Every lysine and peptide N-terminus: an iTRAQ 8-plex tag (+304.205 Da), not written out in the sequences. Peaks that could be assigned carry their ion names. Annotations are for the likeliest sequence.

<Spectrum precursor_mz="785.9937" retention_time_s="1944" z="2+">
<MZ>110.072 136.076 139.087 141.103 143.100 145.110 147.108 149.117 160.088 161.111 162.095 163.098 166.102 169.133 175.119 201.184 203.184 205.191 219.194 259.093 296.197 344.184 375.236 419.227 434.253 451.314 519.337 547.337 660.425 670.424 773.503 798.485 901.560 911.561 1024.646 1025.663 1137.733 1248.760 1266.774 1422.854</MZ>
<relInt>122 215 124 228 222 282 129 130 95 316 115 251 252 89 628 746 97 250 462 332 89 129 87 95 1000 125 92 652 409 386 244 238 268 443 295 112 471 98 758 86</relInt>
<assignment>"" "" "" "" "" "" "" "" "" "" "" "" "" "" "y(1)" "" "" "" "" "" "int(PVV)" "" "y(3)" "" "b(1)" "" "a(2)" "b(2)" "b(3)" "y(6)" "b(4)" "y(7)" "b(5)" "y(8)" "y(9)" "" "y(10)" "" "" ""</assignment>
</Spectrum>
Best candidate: ELLLQPVVISR
Estimated confidence: near certain, 99%
Modified residues: only the fixed ones
Chemical formula: C65[13C]7H127N18[15N]O19
Monoisotopic mass: 1569.9761 Da
Matched intensity: 47%
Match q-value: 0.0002

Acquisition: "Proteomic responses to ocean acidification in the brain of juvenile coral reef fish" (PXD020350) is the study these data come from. Species sampled: Acanthochromis polyacanthus. Sample details: material: whole brain; time: juvenile, 5 weeks old; extract: protein, tryptic peptides, SCX fractionated; mixed channels: control and elevated CO2 (short-term, long-term, inter-generational) for sensitive and tolerant parental phenotypes. The peptides come from proteins digested with trypsin. Analysis was carried out on Q Exactive HF.